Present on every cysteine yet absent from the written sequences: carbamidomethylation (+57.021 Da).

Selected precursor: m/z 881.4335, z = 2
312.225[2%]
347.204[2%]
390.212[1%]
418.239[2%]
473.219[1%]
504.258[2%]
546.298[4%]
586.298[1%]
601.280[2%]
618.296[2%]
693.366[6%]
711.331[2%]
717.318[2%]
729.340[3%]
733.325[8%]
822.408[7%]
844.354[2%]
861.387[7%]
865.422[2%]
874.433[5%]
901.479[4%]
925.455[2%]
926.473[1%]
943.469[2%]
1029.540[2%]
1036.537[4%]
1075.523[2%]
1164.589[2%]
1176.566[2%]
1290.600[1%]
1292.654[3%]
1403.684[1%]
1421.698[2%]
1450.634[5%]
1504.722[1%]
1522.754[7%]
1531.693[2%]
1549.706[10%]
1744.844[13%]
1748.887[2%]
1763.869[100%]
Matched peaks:
390.212: y3 +WGK
504.258: y4 +N
618.296: y5 +N
733.325: y6 +D
861.387: y7 +Q
1075.523: y8 +K(+86.04)
1176.566: y9 +T
1290.600: y10 +N
1450.634: y11 +C
1549.706: y12 +V
312.225: b3 +VIV
586.298: b5 +CN
901.479: b7 +TK(+86.04)
1029.540: b8 +Q
601.280: y5-NH3
844.354: y7-NH3
717.318: y11-NH3 2+
1531.693: y12-H2O
Best candidate: VIVCNTK(+86.04)QDNNWGK
Confidence in the match: 90%
Modified residues: hydroxyisobutyrylation on K7 | Theoretical neutral mass: 1760.8516 Da | Mass error: +0.5 ppm | Explained intensity: 24% | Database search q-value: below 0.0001 | Source protein: Galectin-3 (Lgals3, P16110) | Position in protein: 184-197 | Residues whose order the peaks leave open: V1-I2, W12-K14

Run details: The sample is from Mus musculus. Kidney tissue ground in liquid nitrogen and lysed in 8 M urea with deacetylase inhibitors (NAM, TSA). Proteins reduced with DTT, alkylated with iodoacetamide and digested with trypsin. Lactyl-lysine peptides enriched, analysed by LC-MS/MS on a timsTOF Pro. Experimental condition: material: kidney. Digestion: trypsin. Which instrument? timsTOF Pro. Peaks come from MaxQuant's processed lists, in which most multiply charged fragments are given as 1+.